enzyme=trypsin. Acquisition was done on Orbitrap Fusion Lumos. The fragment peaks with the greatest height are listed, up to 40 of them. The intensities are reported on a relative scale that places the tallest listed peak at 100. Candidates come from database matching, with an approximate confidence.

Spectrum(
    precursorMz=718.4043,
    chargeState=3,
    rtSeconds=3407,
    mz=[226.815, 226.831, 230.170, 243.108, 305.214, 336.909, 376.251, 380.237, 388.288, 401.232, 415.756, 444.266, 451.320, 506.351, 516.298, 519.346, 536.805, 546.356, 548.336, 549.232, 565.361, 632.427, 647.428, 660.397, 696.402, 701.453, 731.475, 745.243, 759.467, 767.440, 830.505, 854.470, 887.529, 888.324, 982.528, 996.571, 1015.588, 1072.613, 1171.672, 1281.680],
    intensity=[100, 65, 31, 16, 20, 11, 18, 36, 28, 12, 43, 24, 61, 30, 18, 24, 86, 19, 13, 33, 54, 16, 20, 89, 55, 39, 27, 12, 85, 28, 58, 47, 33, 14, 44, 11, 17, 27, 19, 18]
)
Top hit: [+304.2071]-AVAGGVAGQGVQSAMNK[+304.2071]
Confidence: 0.99
Mods: a TMTpro tag on the N-terminus and a TMTpro tag on K17 | Matched intensity: 52% | Backbone bonds with an ion: 14 of 16 | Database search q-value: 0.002
Annotation:
- internal GQG, 243.108
- intact tag, 305.214
- b1, 376.251
- y1, 451.320
- b3, 546.356
- y2-NH3, 548.336
- y2, 565.361
- b5, 660.397
- y3, 696.402
- a6, 731.475
- b6, 759.467
- y4, 767.440
- b7, 830.505
- y5, 854.470
- b8, 887.529
- y6, 982.528
- b9, 1015.588
- b10, 1072.613
- b11, 1171.672